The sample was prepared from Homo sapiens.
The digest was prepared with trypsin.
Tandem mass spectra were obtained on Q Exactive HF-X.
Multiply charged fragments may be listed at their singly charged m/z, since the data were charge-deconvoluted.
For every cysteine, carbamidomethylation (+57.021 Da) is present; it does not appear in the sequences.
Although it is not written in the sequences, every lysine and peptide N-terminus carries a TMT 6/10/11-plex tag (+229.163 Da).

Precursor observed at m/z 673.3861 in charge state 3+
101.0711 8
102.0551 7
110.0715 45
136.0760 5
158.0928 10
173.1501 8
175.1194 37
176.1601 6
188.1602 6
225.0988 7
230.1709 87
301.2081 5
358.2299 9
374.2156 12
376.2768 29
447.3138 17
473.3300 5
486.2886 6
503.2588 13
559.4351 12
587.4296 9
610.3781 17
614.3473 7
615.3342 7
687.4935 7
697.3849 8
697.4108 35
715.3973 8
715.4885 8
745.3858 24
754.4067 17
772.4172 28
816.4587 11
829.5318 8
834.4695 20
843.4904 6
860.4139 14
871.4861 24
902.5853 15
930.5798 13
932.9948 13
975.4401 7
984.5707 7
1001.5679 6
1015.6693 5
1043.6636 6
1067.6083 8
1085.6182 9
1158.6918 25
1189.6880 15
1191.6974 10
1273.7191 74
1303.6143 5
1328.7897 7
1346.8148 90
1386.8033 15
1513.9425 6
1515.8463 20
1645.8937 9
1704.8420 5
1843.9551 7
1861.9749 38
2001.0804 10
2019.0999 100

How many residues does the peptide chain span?
Number of residues: 15.

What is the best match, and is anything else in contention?
AQGQTGVLTVHSYAK
Confidence in the match: firm

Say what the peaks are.
376.2768 -> y1, 447.3138 -> y2, 610.3781 -> y3, 697.4108 -> y4, 834.4695 -> y5, 301.2081 -> b1, 486.2886 -> b3, 614.3473 -> b4, 715.3973 -> b5, 772.4172 -> b6, 871.4861 -> b7, 984.5707 -> b8, 1085.6182 -> b9, 816.4587 -> y5-H2O, 1386.8033 -> y11-H2O, 1515.8463 -> y12-NH3, 697.3849 -> b5-H2O, 754.4067 -> b6-H2O, 1067.6083 -> b9-H2O, 843.4904 -> a7, 101.0711 -> immonium Q, 110.0715 -> immonium H, 136.0760 -> immonium Y, 230.1709 -> whole tag

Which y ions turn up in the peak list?
y1, y2, y3, y4 and y5.

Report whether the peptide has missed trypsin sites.
Missed cleavages: none.

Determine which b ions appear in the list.
b1, b3, b4, b5, b6, b7, b8 and b9.

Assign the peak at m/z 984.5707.
At m/z 984.5707: b8, corresponding to the first 8 residues (AQGQTGVL), charge 1+.